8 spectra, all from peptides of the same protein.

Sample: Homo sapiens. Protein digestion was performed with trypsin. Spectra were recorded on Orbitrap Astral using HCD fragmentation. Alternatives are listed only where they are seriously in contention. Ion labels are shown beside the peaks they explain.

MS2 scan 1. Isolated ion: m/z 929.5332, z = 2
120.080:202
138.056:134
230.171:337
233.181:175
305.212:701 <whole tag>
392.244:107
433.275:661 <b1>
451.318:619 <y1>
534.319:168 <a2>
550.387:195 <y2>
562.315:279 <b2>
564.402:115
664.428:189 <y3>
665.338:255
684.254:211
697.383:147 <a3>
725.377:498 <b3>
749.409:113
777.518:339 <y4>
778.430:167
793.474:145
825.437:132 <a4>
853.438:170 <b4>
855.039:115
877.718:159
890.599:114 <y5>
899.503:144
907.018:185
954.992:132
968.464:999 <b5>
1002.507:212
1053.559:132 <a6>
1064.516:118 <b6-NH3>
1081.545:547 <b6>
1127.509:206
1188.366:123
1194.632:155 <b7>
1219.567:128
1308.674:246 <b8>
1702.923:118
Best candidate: [TMTpro]-QEYQDLLNVK[TMTpro] (very high, 99%)

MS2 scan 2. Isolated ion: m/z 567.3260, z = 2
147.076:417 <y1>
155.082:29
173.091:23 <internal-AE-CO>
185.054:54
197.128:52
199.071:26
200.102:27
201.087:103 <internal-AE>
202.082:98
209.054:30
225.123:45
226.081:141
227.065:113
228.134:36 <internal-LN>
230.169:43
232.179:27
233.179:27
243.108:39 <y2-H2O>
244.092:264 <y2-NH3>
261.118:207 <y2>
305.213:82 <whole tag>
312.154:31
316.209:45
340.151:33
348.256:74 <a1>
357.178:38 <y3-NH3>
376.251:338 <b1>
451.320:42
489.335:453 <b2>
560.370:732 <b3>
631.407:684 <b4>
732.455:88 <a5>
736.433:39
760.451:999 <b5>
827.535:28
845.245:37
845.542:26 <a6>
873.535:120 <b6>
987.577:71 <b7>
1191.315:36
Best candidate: [TMTpro]-ALAAELNQ (very high, 99%)

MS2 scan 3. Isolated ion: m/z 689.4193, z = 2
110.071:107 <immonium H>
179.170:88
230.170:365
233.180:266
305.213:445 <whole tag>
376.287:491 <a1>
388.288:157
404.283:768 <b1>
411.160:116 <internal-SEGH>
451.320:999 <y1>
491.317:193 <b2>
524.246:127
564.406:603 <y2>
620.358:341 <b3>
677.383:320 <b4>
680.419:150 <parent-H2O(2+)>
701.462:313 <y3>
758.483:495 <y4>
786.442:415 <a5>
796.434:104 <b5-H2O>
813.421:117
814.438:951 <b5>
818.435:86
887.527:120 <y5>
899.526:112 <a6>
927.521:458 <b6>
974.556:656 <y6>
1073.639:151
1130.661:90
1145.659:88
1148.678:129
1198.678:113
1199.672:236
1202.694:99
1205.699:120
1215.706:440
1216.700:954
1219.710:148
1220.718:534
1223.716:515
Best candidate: [TMTpro]-VSEGHLK[TMTpro] (very high, 99%)

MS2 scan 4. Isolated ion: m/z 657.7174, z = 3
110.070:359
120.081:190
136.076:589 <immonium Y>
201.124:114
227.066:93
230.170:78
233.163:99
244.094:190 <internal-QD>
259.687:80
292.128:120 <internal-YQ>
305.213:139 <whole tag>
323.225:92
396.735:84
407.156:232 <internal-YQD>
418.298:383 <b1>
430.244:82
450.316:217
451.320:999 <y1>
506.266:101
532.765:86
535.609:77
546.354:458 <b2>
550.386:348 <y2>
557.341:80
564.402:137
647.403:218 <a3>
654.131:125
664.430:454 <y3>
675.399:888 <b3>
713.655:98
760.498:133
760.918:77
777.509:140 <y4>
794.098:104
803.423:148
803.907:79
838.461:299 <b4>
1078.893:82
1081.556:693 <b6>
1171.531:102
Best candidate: [TMTpro]-LQEYQDLLNVK[TMTpro] (very high, 99%)

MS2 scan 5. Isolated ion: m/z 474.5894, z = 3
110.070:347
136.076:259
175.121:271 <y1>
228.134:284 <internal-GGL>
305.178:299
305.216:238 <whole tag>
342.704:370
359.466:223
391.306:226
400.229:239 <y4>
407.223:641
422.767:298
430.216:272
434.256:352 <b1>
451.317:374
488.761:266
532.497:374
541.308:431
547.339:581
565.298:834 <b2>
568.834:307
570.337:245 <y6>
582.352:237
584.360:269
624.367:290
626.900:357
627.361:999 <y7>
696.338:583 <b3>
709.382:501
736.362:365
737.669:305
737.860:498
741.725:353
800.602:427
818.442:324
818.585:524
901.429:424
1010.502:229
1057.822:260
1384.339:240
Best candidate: [TMTpro]-EMMVGGLAPGR (very high, 99%)

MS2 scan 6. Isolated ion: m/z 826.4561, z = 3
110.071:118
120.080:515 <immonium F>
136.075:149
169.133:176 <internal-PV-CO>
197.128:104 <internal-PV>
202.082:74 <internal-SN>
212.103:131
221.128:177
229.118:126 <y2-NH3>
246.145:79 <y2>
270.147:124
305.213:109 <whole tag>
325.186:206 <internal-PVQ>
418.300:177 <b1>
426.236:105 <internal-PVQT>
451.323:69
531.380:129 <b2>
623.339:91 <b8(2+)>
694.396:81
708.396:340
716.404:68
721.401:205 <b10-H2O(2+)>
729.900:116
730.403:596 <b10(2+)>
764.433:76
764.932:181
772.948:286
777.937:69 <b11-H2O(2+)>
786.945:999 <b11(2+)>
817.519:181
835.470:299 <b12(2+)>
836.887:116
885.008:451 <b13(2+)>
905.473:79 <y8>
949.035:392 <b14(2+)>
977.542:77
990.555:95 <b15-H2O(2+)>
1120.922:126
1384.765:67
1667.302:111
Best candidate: [TMTpro]-LLEGEENRITIPVQTFSNL (very high, 99%)

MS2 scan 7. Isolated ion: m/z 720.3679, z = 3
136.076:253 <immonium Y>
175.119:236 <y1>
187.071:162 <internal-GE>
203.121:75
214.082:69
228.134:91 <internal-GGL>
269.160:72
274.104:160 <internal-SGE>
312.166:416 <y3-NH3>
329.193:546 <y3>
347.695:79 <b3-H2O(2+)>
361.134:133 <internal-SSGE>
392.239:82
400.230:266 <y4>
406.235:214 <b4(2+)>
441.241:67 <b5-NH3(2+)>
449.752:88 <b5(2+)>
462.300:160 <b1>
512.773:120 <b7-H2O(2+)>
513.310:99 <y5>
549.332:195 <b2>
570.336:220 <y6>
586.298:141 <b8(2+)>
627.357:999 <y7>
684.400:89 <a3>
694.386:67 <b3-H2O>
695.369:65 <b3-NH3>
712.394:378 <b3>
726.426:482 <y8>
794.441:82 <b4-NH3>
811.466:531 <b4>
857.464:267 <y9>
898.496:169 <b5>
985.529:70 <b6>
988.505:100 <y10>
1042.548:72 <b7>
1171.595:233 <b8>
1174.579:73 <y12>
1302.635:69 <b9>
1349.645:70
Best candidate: [TMTpro]-R[Deamidated]SYVSSGEMMVGGLAPGR (high, 90%)

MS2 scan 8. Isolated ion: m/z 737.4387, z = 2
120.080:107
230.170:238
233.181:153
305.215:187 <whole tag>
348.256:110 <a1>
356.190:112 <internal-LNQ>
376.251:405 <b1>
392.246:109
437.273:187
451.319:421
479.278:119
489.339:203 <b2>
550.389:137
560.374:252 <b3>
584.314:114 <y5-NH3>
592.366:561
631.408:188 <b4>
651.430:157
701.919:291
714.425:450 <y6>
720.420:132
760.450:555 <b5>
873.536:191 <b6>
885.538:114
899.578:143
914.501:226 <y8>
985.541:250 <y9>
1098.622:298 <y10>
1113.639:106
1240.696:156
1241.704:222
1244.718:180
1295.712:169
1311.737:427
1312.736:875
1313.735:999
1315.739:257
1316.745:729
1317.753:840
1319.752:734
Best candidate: [TMTpro]-ALAAELNQLRA (very high, 99%)

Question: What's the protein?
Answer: Glial fibrillary acidic protein (GFAP, P14136).

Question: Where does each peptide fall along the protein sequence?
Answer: RSYVSSGEMMVGGLAPGR (12-29), EMMVGGLAPGR (19-29), ALAAELNQ (96-103), ALAAELNQLRA (96-106), LQEYQDLLNVK (346-356), QEYQDLLNVK (347-356), LLEGEENRITIPVQTFSNL (369-387), VSEGHLK (399-405).

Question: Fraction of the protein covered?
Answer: 66 of 432 residues, which is 15%.